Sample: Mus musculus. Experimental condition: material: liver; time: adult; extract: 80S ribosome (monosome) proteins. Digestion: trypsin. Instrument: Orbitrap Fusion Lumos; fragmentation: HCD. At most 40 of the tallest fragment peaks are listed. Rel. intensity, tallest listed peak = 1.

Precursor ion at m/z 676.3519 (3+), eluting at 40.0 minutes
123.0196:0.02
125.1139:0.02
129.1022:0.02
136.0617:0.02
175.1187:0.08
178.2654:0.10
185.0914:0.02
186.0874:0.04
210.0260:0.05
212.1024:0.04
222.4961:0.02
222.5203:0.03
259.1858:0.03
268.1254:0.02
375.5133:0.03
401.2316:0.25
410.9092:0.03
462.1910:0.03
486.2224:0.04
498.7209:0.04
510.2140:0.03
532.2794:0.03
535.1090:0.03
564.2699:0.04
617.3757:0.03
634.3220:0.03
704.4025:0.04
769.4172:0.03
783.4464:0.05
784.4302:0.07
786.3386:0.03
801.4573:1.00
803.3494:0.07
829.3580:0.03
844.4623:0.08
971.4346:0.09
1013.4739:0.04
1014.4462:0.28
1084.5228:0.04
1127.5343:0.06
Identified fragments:
175.1187: y1 +R
617.3757: y5
704.4025: y6 +S
801.4573: y7 +P
401.2316: y7 2+
186.0874: b2 +[Carbamyl]-AA
803.3494: b8
1014.4462: b10 +PN
1127.5343: b11 +L
564.2699: b11 2+
783.4464: y7-H2O
784.4302: y7-NH3
498.7209: b10-H2O 2+
185.0914: internal PS
212.1024: internal PN
Peptide matches:
- [Carbamyl]-AASGTKEDPNLVPSISNKR [doubtful]
Neutral mass: 2026.034 Da